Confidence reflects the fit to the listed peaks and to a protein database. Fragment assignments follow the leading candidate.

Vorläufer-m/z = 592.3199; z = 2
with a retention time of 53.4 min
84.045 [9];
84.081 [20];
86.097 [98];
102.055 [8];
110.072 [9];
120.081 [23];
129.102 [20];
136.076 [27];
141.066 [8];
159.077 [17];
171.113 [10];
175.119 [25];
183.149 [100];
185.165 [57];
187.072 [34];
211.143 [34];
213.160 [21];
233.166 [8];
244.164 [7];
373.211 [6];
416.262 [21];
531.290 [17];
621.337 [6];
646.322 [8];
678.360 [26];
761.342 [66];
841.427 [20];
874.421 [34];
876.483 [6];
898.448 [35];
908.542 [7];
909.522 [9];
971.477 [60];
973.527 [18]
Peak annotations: 86.10 imm L/I, 175.12 y1, 183.15 IP-CO internal, 185.17 a2, 211.14 IP internal, 213.16 b2, 416.26 y4, 531.29 y5, 646.32 y6, 761.34 y7, 874.42 y8, 971.48 y9
Likeliest peptide: VIPLDDDGALR
Estimated confidence: very strong, 99%
Modifications: none | Explained intensity: 62% | Cleavages seen: 7 of 10 | Precursor neutral mass: 1182.625 Da | Residues the ladder does not order: V1-I2, G8-L10

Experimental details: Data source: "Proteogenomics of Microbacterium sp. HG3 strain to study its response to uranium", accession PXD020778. The sample was taken from Microbacterium sp. Experimental condition: strain: HG3. The protein sample was treated with trypsin for digestion. What were the spectra measured on? Q Exactive HF.